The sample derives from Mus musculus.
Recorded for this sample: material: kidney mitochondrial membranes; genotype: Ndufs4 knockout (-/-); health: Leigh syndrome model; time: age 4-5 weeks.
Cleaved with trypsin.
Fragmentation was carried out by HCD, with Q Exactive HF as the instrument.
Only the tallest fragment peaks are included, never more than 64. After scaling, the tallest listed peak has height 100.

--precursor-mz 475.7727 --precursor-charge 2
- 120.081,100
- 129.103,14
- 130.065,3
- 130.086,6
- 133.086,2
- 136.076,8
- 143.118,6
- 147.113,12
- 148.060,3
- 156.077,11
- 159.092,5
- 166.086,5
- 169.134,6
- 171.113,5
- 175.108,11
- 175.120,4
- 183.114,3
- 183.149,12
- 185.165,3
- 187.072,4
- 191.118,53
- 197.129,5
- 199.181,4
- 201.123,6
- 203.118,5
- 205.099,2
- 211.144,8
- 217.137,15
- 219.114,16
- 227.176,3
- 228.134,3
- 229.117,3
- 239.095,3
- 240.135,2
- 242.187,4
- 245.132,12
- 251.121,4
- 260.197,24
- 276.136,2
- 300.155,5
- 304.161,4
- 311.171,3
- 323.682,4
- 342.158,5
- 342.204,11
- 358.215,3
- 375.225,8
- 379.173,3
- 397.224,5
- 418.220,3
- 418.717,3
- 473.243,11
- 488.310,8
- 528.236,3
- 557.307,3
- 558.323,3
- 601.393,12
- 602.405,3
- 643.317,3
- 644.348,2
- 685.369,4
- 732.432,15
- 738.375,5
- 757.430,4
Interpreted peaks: 147.11 -> y1, 260.20 -> y2, 375.23 -> y3, 488.31 -> y4, 601.39 -> y5, 732.43 -> y6, 219.11 -> b2, 129.10 -> y1-H2O, 130.09 -> y1-NH3, 242.19 -> y2-H2O, 191.12 -> a2, 199.18 -> LL-CO internal, 201.12 -> LD-CO internal, 217.14 -> ML-CO internal, 227.18 -> LL internal, 229.12 -> LD internal, 245.13 -> ML internal, 342.20 -> LLD internal, 358.22 -> MLL internal, 473.24 -> MLLD internal, 120.08 -> imm F
Call: AFMLLDLK, near certain
Modified residues: none
Elemental formula: C45H75N9O11S
Calculated monoisotopic mass: 949.5307 Da
Mass error: +0.2 ppm
Matched intensity: 64%
Species: Mus musculus
Peptide ends: one end was not made by the enzyme
Residues the ladder does not order: A1-F2